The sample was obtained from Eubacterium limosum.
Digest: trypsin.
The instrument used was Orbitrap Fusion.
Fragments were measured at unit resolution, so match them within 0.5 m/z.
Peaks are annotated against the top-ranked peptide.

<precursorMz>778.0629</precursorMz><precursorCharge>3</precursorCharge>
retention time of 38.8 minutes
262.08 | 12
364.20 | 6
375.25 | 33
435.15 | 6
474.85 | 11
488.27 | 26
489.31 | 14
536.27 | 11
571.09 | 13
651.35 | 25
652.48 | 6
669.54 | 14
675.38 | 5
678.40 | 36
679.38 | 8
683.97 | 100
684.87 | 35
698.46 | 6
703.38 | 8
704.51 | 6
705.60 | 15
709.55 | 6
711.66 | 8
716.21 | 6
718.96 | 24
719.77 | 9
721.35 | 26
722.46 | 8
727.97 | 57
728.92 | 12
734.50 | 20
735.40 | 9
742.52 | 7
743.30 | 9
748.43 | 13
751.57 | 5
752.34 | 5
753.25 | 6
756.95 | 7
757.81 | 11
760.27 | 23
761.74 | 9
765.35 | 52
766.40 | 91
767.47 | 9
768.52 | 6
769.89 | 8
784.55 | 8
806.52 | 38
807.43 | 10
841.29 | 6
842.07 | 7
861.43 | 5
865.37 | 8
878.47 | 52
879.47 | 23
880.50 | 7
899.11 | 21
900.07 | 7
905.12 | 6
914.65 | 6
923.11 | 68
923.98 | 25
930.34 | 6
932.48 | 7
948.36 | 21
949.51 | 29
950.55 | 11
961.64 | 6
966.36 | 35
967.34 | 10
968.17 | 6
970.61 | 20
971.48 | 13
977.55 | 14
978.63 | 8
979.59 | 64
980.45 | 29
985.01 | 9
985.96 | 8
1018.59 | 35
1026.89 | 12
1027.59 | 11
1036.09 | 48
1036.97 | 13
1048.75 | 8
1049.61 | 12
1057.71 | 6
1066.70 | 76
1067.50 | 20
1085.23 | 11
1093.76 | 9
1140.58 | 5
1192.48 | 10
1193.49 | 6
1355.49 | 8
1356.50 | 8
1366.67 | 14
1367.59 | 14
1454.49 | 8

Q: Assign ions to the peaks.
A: [(262.08, "y2 +DK"), (375.25, "y3 +L"), (488.27, "y4 +L"), (651.35, "y5 +Y"), (765.35, "y6 +N"), (878.47, "y7 +L"), (977.55, "y8 +V"), (1140.58, "y9 +Y"), (571.09, "y9++"), (1366.67, "y11 +PE"), (683.97, "y11++"), (734.50, "y12++ +T"), (806.52, "y14++ +GS"), (899.11, "y16++ +GQ"), (949.51, "y17++ +T"), (985.01, "y18++ +A"), (1066.70, "y19++ +Y"), (364.20, "b3 +TVY"), (435.15, "b4 +A"), (536.27, "b5 +T"), (721.35, "b7 +GQ"), (865.37, "b9 +GS"), (966.36, "b10 +T"), (1192.48, "b12 +PE"), (1355.49, "b13 +Y"), (678.40, "b13++"), (727.97, "b14++ +V"), (784.55, "b15++ +L"), (841.29, "b16++ +N"), (923.11, "b17++ +Y"), (979.59, "b18++ +L"), (1036.09, "b19++ +L"), (1093.76, "b20++ +D"), (703.38, "b7-H2O"), (760.27, "b8-H2O"), (474.85, "b10-H2O++"), (718.96, "b14-H2O++"), (970.61, "b18-H2O++"), (652.48, "y5 13C"), (722.46, "b7 13C"), (879.47, "y7 13C"), (967.34, "b10 13C"), (978.63, "y8 13C"), (1193.49, "b12 13C"), (1356.50, "b13 13C"), (1367.59, "y11 13C")]

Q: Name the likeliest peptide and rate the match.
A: TVYATGQGSTPEYVLNYLLDK
Match confidence: firm

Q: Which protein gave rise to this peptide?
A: ABC transporter substrate-binding protein (B2M23_20220, A0AAC9QXT1), residues 140 to 160 (not unique: other genes encoding it, 1).

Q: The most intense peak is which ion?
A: mz=683.97; ion=y11++; description=the last 11 residues (PEYVLNYLLDK), charge 2+

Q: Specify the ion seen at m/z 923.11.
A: The peak at m/z 923.11 belongs to b17++, i.e. the first 17 residues (TVYATGQGSTPEYVLNY), charge 2+.

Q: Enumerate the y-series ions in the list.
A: y2, y3, y4, y5, y6, y7, y8, y9, y11, y12, y14, y16, y17, y18 and y19.